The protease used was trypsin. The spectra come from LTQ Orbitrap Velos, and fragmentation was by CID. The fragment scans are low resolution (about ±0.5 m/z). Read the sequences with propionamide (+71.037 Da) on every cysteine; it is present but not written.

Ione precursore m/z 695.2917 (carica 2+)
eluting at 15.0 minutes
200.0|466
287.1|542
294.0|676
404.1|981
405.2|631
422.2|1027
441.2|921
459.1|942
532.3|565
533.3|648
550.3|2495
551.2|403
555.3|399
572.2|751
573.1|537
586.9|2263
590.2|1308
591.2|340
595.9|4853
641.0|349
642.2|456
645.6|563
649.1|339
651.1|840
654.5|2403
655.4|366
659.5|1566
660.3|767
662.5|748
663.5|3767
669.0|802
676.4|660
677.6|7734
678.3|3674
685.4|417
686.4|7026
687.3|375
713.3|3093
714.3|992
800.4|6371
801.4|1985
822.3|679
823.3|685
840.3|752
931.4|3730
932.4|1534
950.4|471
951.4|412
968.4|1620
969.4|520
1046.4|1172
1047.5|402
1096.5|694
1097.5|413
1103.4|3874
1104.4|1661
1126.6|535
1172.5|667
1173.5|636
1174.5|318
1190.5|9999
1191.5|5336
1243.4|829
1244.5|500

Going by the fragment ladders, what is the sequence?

Since the precursor at m/z 695.2917 has charge 2+, its neutral mass is 1388.569 Da.

Series: y; read from: C-terminus; start: water plus a proton (19.018):
y2 294.0: +275.0 = a mass that would fit C(+71.04) + T, or F + K/Q, or K/Q + M(+15.99)
y3 422.2: +128.2 = K/Q
y4 550.3: +128.1 = K/Q
y5 713.3: +163.0 = Y
y6 800.4: +87.1 = S
y7 931.4: +131.0 = M
y8 1046.4: +115.0 = D
y9 1103.4: +57.0 = G
y10 1190.5: +87.1 = S
What is left from the last y ion to MH+: 199.1 = a mass that would fit A + K/Q

Stepping through the b ions from the N-terminus, beginning from a proton (1.007):
b2 200.0: +199.0 = a mass that would fit A + K/Q
b3 287.1: +87.1 = S
b5 459.1: +172.0 = a mass that would fit A + T, or D + G
b6 590.2: +131.1 = M
b8 840.3: +250.1 = a mass that would fit H + L/I, or S + Y
b9 968.4: +128.1 = K/Q
b10 1096.5: +128.1 = K/Q
b11 1243.4: +146.9 = perhaps F, or M(+15.99)
From the final b ion to the whole peptide (MH+ minus water): 128.2 = K/Q

From these steps alone: <gap 199.0>SGDMSY(K/Q)(K/Q)<gap 146.9>(K/Q).

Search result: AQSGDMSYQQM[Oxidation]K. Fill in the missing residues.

199.0 Da is AQ, whose residues add up to 199.096.
146.9 Da is M[Oxidation], whose residues add up to 147.035.
Peptide mass: 1388.570 Da (calculated).

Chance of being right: 0.99
Ions assigned: 294.0 = y2 | 422.2 = y3 | 550.3 = y4 | 713.3 = y5 | 800.4 = y6 | 931.4 = y7 | 1046.4 = y8 | 1103.4 = y9 | 1190.5 = y10 | 595.9 = y10(2+) | 200.0 = b2 | 287.1 = b3 | 459.1 = b5 | 590.2 = b6 | 840.3 = b8 | 968.4 = b9 | 1096.5 = b10 | 1243.4 = b11 | 404.1 = y3-18 | 532.3 = y4-18 | 533.3 = y4-17 | 1172.5 = y10-18 | 586.9 = y10-18(2+) | 441.2 = b5-18 | 572.2 = b6-18 | 660.3 = b7-17 | 822.3 = b8-18 | 823.3 = b8-17 | 950.4 = b9-18 | 686.4 = parent-18(2+) | 551.2 = y4 isotope | 591.2 = b6 isotope | 714.3 = y5 isotope | 801.4 = y6 isotope | 932.4 = y7 isotope | 969.4 = b9 isotope | 1047.5 = y8 isotope | 1097.5 = b10 isotope | 1104.4 = y9 isotope | 1191.5 = y10 isotope | 1244.5 = b11 isotope